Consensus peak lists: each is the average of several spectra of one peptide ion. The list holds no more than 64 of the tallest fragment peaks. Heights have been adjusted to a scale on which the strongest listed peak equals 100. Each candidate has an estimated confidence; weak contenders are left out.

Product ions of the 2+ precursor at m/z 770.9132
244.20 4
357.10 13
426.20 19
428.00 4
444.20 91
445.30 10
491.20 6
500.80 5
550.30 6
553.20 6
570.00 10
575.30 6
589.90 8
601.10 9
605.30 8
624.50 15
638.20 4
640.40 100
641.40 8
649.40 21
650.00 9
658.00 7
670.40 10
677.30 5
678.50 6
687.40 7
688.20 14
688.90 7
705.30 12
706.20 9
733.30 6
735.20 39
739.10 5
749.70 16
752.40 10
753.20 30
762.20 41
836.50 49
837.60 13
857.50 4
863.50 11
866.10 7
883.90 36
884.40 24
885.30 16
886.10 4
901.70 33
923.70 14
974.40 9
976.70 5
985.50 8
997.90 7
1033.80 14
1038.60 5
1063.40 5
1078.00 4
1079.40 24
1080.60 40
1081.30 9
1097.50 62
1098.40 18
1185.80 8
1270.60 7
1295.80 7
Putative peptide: GWIM[Oxidation]NSPVPVPTVK
How sure: near certain, 99%
Chemical formula: C71H113N17O19S
Explained intensity: 63%
Protein match: NuA4 acetyltransferase complex subunit Tra2 (tra2, Q10064)
Position in protein: 2214-2227
Species: Schizosaccharomyces pombe
Interpreted peaks: 244.20 b2, 357.10 b3, 426.20 y4-H2O, 444.20 y4, 445.30 y4 isotope, 601.10 b5-NH3, 640.40 y6, 641.40 y6 isotope, 649.40 y12 2+, 677.30 a6, 687.40 b6-H2O, 688.20 b6-NH3, 705.30 b6, 762.20 prec-H2O 2+, 836.50 y8, 837.60 y8 isotope, 884.40 b8-NH3, 885.30 b8-NH3 isotope, 901.70 b8, 923.70 y9, 1079.40 b10-H2O, 1080.60 b10-NH3, 1097.50 b10, 1098.40 b10 isotope, 1295.80 b12

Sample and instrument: Species: Schizosaccharomyces pombe. Spectra were acquired by CID fragmentation. Low-resolution MS/MS; allow 0.5 m/z on fragment masses.